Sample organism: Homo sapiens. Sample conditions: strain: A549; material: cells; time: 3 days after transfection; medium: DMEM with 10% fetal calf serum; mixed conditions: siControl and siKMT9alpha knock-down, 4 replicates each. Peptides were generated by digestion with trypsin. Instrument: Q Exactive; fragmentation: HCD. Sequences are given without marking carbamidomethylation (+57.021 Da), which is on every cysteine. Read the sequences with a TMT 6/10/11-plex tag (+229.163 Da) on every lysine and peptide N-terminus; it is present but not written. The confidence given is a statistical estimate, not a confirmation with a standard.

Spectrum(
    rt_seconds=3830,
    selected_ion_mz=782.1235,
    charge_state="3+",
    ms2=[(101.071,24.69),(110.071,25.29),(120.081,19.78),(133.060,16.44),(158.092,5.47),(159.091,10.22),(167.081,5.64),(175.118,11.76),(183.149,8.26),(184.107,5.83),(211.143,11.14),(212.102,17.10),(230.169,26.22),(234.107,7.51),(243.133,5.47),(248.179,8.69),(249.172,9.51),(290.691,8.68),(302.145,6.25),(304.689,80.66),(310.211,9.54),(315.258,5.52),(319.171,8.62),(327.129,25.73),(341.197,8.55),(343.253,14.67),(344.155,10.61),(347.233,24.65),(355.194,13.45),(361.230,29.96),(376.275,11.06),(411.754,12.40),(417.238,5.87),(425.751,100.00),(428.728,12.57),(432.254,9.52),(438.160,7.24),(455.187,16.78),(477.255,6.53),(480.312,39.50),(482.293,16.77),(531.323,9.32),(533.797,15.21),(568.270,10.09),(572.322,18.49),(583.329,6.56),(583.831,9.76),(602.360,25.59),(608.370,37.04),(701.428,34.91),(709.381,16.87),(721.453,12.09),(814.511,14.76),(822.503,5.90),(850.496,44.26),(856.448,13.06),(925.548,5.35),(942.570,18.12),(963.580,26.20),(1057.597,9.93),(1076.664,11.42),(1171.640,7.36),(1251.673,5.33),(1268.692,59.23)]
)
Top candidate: IHQIELIPNDQLVAVISGR, confident
Formula: C102[13C]4H179N28[15N]O30
Calculated mass: 2343.3477 Da
Precursor mass error: +0.4 ppm
Matched intensity: 75%
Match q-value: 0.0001
Organism: Homo sapiens
Precursor neutral mass: 2343.349 Da
Order not shown by the fragments: S17-G18
Matched peaks: imm Q at 101.07 | imm H at 110.07 | y1-NH3 at 158.09 | y1 at 175.12 | internal IP-CO at 183.15 | internal PN-CO at 184.11 | internal IP at 211.14 | internal PN at 212.10 | tag ion at 230.17 | internal IE at 243.13 | y3-NH3 at 302.15 | b3++ at 304.69 | a1 at 315.26 | y3 at 319.17 | internal PND at 327.13 | b1 at 343.25 | b4++ at 361.23 | b5-NH3++ at 417.24 | b5++ at 425.75 | y4 at 432.25 | internal PNDQ at 455.19 | b2 at 480.31 | b6++ at 482.29 | y5 at 531.32 | internal PNDQL at 568.27 | y6 at 602.36 | b3 at 608.37 | y7 at 701.43 | b4 at 721.45 | y8 at 814.51 | a5 at 822.50 | b5 at 850.50 | y9-NH3 at 925.55 | y9 at 942.57 | b6 at 963.58 | y10 at 1057.60 | b7 at 1076.66 | y11 at 1171.64 | y12-NH3 at 1251.67 | y12 at 1268.69